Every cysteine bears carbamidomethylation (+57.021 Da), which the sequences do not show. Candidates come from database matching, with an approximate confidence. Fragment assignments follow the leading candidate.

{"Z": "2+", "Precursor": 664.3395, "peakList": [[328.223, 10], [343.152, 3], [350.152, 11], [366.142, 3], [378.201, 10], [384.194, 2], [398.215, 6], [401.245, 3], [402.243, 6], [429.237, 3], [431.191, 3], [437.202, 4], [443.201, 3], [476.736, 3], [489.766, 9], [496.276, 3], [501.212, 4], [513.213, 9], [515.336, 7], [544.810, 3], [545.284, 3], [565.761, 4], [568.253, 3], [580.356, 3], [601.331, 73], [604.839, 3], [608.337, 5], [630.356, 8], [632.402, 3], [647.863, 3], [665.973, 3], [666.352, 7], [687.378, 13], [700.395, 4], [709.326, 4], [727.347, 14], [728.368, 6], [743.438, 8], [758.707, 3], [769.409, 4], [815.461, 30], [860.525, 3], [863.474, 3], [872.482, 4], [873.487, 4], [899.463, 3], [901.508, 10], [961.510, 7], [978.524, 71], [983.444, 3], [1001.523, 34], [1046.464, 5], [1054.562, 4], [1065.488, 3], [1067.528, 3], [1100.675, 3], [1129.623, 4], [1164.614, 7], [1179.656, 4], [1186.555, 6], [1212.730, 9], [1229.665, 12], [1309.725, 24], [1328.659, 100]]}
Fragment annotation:
601.331 → y(5)
815.461 → y(6) +K(hib)
978.524 → y(7) +Y
489.766 → y(7)++
1164.614 → y(8) +W
350.152 → b(2) +YW
513.213 → b(3) +Y
727.347 → b(4) +K(hib)
961.510 → y(7)-NH3
709.326 → b(4)-H2O
Top candidate: YWYK(hib)PEISR (strong)
Mods: hydroxyisobutyrylation on K4 | Formula: C64H90N14O17 | Monoisotopic mass: 1326.6608 Da | Error: +2.7 ppm | Matched intensity: 37%

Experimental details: The sample was obtained from Mus musculus. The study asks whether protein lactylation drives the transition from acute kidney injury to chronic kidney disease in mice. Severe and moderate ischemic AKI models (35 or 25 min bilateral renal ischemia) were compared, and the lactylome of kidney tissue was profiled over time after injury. Sample conditions: material: kidney. The protease here was trypsin. Measured on timsTOF Pro. The software merged each recognised isotope cluster into one peak at charge 1.